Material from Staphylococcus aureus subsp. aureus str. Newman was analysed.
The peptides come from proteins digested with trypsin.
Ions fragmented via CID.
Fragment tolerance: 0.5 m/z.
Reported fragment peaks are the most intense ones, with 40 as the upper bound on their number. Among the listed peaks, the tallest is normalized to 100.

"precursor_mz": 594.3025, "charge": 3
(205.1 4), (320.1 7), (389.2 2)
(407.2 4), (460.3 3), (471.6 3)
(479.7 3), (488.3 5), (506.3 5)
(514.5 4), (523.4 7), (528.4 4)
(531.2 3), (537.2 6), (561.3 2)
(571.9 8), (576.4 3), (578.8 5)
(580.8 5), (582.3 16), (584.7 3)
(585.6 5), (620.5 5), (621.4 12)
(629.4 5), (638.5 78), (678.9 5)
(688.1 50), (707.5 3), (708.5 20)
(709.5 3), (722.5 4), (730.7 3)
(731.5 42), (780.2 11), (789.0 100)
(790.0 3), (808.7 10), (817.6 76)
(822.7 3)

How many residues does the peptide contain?
It contains 18 residues.

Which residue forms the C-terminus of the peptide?
The residue is lysine (K).

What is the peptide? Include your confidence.
- FGDSVTTDHISPAGAIGK[Label:13C(6)15N(2)] 0.99

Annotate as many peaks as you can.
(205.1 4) b2, (320.1 7) b3, (389.2 2) b4-18
(407.2 4) b4, (460.3 3) n/a, (471.6 3) n/a
(479.7 3) n/a, (488.3 5) n/a, (506.3 5) b5
(514.5 4) n/a, (523.4 7) n/a, (528.4 4) n/a
(531.2 3) n/a, (537.2 6) n/a, (561.3 2) n/a
(571.9 8) n/a, (576.4 3) n/a, (578.8 5) n/a
(580.8 5) b11^2, (582.3 16) n/a, (584.7 3) n/a
(585.6 5) n/a, (620.5 5) n/a, (621.4 12) y7
(629.4 5) n/a, (638.5 78) y13^2, (678.9 5) n/a
(688.1 50) y14^2, (707.5 3) n/a, (708.5 20) y8
(709.5 3) y8 isotope, (722.5 4) n/a, (730.7 3) n/a
(731.5 42) y15^2, (780.2 11) y16-18^2, (789.0 100) y16^2
(790.0 3) n/a, (808.7 10) y17-18^2, (817.6 76) y17^2
(822.7 3) n/a

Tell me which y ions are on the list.
y7, y8, y13, y14, y15, y16 and y17.

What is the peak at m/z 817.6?
m/z 817.6 is identified as y17^2, representing the last 17 residues (GDSVTTDHISPAGAIGK), charge 2+.

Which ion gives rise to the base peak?
m/z: 789.0 | Ion: y16^2 | Description: the last 16 residues (DSVTTDHISPAGAIGK), charge 2+

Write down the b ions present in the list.
b2, b3, b4, b5 and b11.